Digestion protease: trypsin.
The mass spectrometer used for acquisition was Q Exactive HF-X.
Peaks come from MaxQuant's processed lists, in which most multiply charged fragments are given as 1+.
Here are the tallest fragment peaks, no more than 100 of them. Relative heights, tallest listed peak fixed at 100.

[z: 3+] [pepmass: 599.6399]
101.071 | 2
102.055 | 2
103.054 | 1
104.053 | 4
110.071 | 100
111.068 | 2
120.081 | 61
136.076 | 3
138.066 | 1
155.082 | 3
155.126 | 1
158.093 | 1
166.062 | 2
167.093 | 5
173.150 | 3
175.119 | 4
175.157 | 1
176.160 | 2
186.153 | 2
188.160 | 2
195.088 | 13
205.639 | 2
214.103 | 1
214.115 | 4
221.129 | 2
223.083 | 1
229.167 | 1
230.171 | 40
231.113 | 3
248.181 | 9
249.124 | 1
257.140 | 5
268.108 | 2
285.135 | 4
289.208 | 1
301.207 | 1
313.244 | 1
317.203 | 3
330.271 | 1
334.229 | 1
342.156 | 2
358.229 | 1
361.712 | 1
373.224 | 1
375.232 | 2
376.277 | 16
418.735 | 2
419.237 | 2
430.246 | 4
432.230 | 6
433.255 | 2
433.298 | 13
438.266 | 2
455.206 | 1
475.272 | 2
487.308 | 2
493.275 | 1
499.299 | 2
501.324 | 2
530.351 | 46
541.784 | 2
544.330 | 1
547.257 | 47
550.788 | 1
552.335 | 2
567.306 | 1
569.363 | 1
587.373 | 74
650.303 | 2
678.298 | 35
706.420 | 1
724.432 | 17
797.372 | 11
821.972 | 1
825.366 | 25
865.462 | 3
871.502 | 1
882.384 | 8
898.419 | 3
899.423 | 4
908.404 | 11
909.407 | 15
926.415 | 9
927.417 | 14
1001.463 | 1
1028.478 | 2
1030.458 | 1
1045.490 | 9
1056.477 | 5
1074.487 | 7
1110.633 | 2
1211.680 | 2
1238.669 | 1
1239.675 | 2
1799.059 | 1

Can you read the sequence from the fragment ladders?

Precursor at m/z 599.6399 and 3+, hence neutral mass 1795.898 Da.

Starting from water plus a proton (19.018), the y series reads from the C-terminus:
y1 376.277: +357.259 = K(+229.16)
y2 433.298: +57.021 = G
y3 530.351: +97.053 = P
y4 587.373: +57.022 = G
y5 724.432: +137.059 = H
y6 871.502: +147.070 = F
Beyond the last y ion, up to the whole peptide (MH+): 925.40 = an open gap

b fragments, read from the N-terminus, starting with one proton (1.007):
b1 317.203: +316.196 = S with the terminal +229.16
b2 432.230: +115.027 = D
b3 547.257: +115.027 = D
b4 678.298: +131.041 = M
b5 825.366: +147.068 = F
b6 926.415: +101.049 = T

[TMT6plex]-SDDMFTFHGPGK[TMT6plex] matches; calculated mass 1795.897 Da.

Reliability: 0.99
Labelled peaks: 104.053 [imm M], 110.071 [imm H], 120.081 [imm F], 155.082 [int GP], 167.093 [int HG-CO], 195.088 [int HG], 221.129 [int FT-CO], 230.171 [tag ion], 231.113 [int FT-H2O], 249.124 [int FT], 257.140 [int FH-CO], 285.135 [int FH], 289.208 [a(1)], 317.203 [b(1)], 342.156 [int FHG], 376.277 [y(1)], 432.230 [b(2)], 433.298 [y(2)], 530.351 [y(3)], 547.257 [b(3)], 569.363 [y(4)-H2O], 587.373 [y(4)], 650.303 [a(4)], 678.298 [b(4)], 724.432 [y(5)], 797.372 [a(5)], 825.366 [b(5)], 871.502 [y(6)], 898.419 [a(6)], 908.404 [b(6)-H2O], 926.415 [b(6)]